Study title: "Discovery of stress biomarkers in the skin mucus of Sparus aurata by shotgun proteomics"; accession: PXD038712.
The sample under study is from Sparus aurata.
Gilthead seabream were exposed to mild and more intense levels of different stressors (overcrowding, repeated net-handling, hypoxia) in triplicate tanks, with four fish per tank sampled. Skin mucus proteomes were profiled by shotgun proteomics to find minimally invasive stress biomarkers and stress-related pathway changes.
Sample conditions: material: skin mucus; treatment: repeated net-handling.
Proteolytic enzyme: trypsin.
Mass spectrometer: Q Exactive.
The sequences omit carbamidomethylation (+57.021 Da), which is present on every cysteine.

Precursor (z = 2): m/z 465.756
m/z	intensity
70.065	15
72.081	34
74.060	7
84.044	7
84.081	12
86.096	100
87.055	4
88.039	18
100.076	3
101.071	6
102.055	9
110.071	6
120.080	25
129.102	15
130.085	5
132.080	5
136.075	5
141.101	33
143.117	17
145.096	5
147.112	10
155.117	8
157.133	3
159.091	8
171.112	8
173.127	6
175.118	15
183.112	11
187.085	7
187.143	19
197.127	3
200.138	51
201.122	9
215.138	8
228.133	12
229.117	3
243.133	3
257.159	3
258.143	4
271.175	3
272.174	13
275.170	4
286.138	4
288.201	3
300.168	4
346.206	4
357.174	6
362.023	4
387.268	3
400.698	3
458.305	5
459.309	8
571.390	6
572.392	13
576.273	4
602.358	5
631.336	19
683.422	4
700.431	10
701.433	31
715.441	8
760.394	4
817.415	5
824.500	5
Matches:
- LWGLDAQK (99%)
Theoretical neutral mass: 929.4971 Da | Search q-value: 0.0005 | Protein match: SUMO-activating enzyme subunit 1 (SAE1, A0A671WGM5) | Location: 26-33 | Species: Sparus aurata | Measured neutral mass: 929.497 Da | Order not shown by the fragments: G3-D5
Fragment annotation: 147.112 y(1) | 275.170 y(2) | 346.206 y(3) | 631.336 y(6) | 817.415 y(7) | 300.168 b(2) | 129.102 y(1)-H2O | 130.085 y(1)-NH3 | 257.159 y(2)-H2O | 258.143 y(2)-NH3 | 400.698 y(7)-NH3++ | 272.174 a(2) | 286.138 internal GLD | 84.044 Imm-Q-NH3 | 84.081 Imm-K-NH3 | 86.096 Imm-L/I | 88.039 Imm-D | 101.071 Imm-Q | 159.091 Imm-W
Probably mixed in: NIELAVIR, charge 2, m/z 464.28; its peaks: 175.118 y(1) | 228.133 b(2) | 288.201 y(2) | 357.174 b(3) | 387.268 y(3) | 458.305 y(4) | 571.390 y(5) | 700.431 y(6)